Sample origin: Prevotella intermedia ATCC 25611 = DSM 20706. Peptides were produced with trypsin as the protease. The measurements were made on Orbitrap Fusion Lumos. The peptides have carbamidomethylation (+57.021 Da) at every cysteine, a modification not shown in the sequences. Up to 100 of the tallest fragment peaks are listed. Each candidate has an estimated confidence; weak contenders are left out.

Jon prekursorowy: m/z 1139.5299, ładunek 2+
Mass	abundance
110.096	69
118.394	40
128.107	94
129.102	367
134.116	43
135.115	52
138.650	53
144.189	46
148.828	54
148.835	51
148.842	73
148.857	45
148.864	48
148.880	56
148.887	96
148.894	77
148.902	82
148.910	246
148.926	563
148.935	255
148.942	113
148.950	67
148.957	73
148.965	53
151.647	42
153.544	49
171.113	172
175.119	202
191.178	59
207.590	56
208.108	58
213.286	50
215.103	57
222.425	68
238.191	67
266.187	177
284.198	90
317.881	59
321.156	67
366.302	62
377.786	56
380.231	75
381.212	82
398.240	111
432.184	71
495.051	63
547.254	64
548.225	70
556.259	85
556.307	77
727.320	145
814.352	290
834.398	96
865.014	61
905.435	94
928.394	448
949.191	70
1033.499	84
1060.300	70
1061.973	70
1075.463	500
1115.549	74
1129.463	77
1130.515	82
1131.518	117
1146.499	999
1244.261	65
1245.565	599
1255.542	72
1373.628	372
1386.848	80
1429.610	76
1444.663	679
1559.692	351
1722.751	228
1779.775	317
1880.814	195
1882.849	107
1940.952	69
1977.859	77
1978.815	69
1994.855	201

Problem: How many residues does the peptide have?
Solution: Peptide length = 20 residues.

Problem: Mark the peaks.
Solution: 128.107 a1; 171.113 VA internal; 175.119 y1; 266.187 b2-H2O; 284.198 b2; 321.156 y2-NH3; 380.231 b3-H2O; 381.212 b3-NH3; 398.240 b3; 556.259 y4; 556.307 b5; 727.320 y6; 814.352 y7; 834.398 b7; 905.435 b8; 928.394 y8; 1033.499 b9; 1061.973 y19^2; 1075.463 y9; 1129.463 y10-NH3; 1130.515 prec-H2O^2; 1146.499 y10; 1245.565 y11; 1373.628 y12; 1444.663 y13; 1559.692 y14; 1722.751 y15; 1779.775 y16; 1880.814 y17; 1977.859 y18-NH3; 1994.855 y18

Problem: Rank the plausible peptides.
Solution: (ac)-LKNTGYDAQVAFNSGNSMYR
Confidence: probable, 85%
Other contenders: LK(ac)NTGYDAQVAFNSGNSMYR, outside chance, 5%
Localization is not certain.

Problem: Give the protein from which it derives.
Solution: SPOR domain-containing protein (PIOMA14_I_0526, A0A0S3UHU6), residues 129 to 148; number of other genes with the same peptide: 6.

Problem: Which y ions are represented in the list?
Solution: y1, y4, y6, y7, y8, y9, y10, y11, y12, y13, y14, y15, y16, y17, y18 and y19.

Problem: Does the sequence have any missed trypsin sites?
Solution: Yes, 1; the enzyme did not cut after K2.

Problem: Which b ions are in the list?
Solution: b2, b3, b5, b7, b8 and b9.